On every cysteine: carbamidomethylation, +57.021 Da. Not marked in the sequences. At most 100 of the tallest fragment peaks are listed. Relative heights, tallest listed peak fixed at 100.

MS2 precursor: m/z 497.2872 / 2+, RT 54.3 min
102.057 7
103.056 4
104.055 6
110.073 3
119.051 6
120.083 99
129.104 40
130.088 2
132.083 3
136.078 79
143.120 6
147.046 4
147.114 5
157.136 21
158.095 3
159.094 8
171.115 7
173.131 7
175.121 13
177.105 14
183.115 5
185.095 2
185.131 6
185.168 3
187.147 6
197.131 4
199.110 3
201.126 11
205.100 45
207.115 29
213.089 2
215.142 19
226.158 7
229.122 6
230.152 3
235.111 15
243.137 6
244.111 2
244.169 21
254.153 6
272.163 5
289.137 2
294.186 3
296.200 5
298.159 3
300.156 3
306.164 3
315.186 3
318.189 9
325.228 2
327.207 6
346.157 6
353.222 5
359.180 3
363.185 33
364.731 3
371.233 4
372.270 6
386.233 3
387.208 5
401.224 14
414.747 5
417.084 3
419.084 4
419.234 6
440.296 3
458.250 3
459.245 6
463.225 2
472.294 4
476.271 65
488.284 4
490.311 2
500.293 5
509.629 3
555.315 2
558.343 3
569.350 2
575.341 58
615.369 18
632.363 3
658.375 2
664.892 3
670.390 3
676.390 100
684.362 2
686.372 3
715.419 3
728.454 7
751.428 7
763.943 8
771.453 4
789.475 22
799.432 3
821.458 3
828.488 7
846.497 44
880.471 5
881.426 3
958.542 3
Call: FGLTVIGMR
Conf.: 0.99
Runners-up: -
Modified residues: none
Elemental formula: C45H76N12O11S
Mass error: +12.2 ppm
Matched intensity: 60%
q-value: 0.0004
Organism: Carnobacterium maltaromaticum
Stretches of unproven order: none
Assignments:
mz,ion
676.390,y6
120.083,F immonium
476.271,y4
575.341,y5
205.100,b2
846.497,y8
363.185,y3
789.475,y7
215.142,internal LT
177.105,a2
401.224,b4-H2O
175.121,y1
201.126,internal TV
318.189,b3
173.131,internal TV-CO
828.488,y8-H2O
171.115,internal GL
419.234,b4
187.147,internal LT-CO
143.120,internal GL-CO
254.153,internal GLT-H2O
459.245,y4-NH3
104.055,M immonium
346.157,y3-NH3
183.115,internal TV-H2O
272.163,internal GLT
414.747,y8-H2O^2
500.293,b5-H2O
197.131,internal LT-H2O
488.284,precursor-H2O^2
371.233,internal GLTV
306.164,y2
386.233,y7-H2O^2
158.095,y1-NH3
658.375,y6-H2O
289.137,y2-NH3
Further peaks fit a co-eluting peptide: YAIDPTKLETELGWKPK [z=4] - y1 147.114, b2 235.111, y2 244.169, b4 463.225, y4 558.343, y5 615.369, y6 728.454, y8 958.542

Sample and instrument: The sample: material: bacterial cells; medium: meat simulation medium; time: exponential growth phase. Peptides were generated by digestion with trypsin. Acquired on Q Exactive HF-X with HCD.